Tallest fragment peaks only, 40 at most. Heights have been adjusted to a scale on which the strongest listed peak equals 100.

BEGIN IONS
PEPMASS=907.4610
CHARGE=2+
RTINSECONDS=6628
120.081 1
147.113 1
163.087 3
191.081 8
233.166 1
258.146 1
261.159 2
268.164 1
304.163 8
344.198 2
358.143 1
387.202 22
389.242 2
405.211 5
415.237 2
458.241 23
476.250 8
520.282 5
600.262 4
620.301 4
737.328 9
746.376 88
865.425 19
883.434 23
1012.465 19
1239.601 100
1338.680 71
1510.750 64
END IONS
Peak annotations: {"y1+ +K": 147.11, "y3+ +LE": 389.24, "y4+ +M": 520.28, "y6+ +PE": 746.38, "y7+ +H": 883.43, "y8+ +E": 1012.47, "y10+ +NL": 1239.60, "y10++": 620.30, "y11+ +V": 1338.68, "y13+ +TA": 1510.75, "b1+ +[Carbamyl]-F": 191.08, "b2+ +L": 304.16, "b3+ +T": 405.21, "b4+ +A": 476.25, "y2-H2O+": 258.15, "y7-H2O+": 865.43, "b3-H2O+": 387.20, "b4-H2O+": 458.24, "a1+": 163.09, "int PEM": 358.14, "immonium F": 120.08}
Match: [Carbamyl]-FLTAVNLEHPEMLEK
Probability: 0.80
Could also be: something unlisted - 0.20
Measured neutral mass: 1812.907 Da

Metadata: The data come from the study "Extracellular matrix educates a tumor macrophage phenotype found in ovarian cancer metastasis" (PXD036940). Taxonomy: Homo sapiens. Recorded for this sample: clinical group: ovarian cancer metastasis; extract: ECM enrichment, urea solubilization, trypsin digest. The digesting enzyme was trypsin. For these measurements the instrument was Q Exactive.